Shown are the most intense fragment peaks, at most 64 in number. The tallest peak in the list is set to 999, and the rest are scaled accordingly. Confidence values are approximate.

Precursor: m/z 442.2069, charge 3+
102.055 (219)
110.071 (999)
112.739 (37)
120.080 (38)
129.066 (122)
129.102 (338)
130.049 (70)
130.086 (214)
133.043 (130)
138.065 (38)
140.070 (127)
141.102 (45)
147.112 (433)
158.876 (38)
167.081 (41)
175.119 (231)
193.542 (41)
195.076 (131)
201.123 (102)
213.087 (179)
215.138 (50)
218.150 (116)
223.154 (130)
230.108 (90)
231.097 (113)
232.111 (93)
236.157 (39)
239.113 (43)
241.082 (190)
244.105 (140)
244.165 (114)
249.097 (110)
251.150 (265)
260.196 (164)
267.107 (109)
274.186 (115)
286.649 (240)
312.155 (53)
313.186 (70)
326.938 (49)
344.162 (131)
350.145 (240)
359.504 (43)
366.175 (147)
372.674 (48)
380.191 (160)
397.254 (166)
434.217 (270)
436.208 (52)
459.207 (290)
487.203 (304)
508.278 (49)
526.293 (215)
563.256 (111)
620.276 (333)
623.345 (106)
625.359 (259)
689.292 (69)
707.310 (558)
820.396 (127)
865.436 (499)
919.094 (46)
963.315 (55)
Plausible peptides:
- ETHHISGEC[+57.0215]VR 99%
PTMs: carbamidomethylation on C9
Calculated mass: 1323.5990 Da
Error: -0.1 ppm
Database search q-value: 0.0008
From protein: argininosuccinate lyase (DASC09_036550, A0AAV5QP39)
Order not shown by the fragments: E1-T2
Annotation: a1 at 102.055 | immonium H at 110.071 | immonium C(cam) at 133.043 | y1 at 175.119 | internal IS at 201.123 | b2-18 at 213.087 | internal HI-28 at 223.154 | b2 at 231.097 | internal TH at 239.113 | b4-18(2+) at 244.105 | internal HI at 251.150 | y2 at 274.186 | b6-18(2+) at 344.162 | b3-18 at 350.145 | b7-18(2+) at 372.674 | y3 at 434.217 | b4-18 at 487.203 | y4 at 563.256 | y5 at 620.276 | y6-18 at 689.292 | y6 at 707.310 | y7 at 820.396

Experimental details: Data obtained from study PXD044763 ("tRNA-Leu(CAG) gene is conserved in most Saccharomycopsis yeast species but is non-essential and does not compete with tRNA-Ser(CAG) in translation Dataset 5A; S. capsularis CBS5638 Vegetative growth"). The sample was prepared from Saccharomycopsis capsularis. Sample conditions: strain: CBS5638; material: cells; time: 3 days (vegetative growth); medium: YPD agar. The digest was prepared with trypsin. Acquisition instrument: Q Exactive. Multiply charged fragments may be listed at their singly charged m/z, since the data were charge-deconvoluted.